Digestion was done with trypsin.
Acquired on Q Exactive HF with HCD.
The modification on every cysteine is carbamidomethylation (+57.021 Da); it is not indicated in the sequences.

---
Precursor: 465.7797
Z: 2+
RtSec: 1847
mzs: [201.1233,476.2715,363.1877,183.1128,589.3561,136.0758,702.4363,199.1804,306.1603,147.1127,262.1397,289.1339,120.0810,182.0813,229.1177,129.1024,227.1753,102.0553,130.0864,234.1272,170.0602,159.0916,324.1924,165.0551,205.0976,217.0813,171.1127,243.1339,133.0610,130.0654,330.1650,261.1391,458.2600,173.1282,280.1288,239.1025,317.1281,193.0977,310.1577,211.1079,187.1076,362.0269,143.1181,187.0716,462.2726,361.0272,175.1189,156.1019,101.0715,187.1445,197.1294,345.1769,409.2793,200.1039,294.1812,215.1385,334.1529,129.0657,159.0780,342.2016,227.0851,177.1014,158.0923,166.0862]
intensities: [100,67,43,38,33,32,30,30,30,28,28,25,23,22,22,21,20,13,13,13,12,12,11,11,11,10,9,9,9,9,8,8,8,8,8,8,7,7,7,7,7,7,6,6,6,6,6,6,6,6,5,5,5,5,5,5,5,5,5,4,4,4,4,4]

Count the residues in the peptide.
It has 8 residues.

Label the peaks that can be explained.
y1 (147.1127) | y2 (262.1397) | y3 (363.1877) | y4 (476.2715) | y5 (589.3561) | y6 (702.4363) | b2 (229.1177) | b3 (342.2016) | y1-H2O (129.1024) | y1-NH3 (130.0864) | y3-H2O (345.1769) | y4-H2O (458.2600) | b2-H2O (211.1079) | b3-H2O (324.1924) | a1 (102.0553) | a2 (201.1233) | internal LT-CO (187.1445) | internal LT-H2O (197.1294) | internal LI-CO (199.1804) | internal LT (215.1385) | internal TD (217.0813) | internal LI (227.1753) | internal LTD (330.1650)

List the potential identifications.
* EVLILTDK, 0.99